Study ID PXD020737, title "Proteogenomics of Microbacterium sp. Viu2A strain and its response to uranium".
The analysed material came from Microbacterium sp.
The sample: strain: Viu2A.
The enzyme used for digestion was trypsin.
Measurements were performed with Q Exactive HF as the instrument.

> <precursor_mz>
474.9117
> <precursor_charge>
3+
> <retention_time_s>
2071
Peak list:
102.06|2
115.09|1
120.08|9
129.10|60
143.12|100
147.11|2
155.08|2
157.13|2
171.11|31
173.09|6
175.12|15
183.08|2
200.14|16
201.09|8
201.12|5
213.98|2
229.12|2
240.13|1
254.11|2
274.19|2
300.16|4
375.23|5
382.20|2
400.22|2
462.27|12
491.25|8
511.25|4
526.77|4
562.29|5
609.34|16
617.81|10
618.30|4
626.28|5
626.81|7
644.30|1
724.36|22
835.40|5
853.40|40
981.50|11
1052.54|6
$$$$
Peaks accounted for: 175.12 (y(1) +R), 274.19 (y(2) +V), 375.23 (y(3) +T), 462.27 (y(4) +S), 609.34 (y(5) +F), 724.36 (y(6) +D), 853.40 (y(7) +E), 981.50 (y(8) +K), 491.25 (y(8)++), 1052.54 (y(9) +A), 526.77 (y(9)++), 562.29 (y(10)++ +A), 626.81 (y(11)++ +E), 171.11 (b(2) +AV), 300.16 (b(3) +E), 835.40 (y(7)-H2O), 617.81 (y(11)-H2O++), 618.30 (y(11)-NH3++), 143.12 (a(2)), 173.09 (internal EA-CO), 183.08 (internal EA-H2O), 200.14 (internal AK), 201.09 (internal EA), 201.12 (internal TV), 229.12 (internal VE), 400.22 (internal EAAK), 102.06 (imm E), 120.08 (imm F)
Candidate: AVEAAKEDFSTVR
Confidence in the match: very high
Modified residues: none | Molecular formula: C61H99N17O22 | Precursor error: -1.3 ppm | Cleavages seen: 11 of 12 | Source protein: Ribosome-recycling factor (frr, A0A4Y4B2C8) | Measured neutral mass: 1421.713 Da | Order not fixed by the main ion series: A1-V2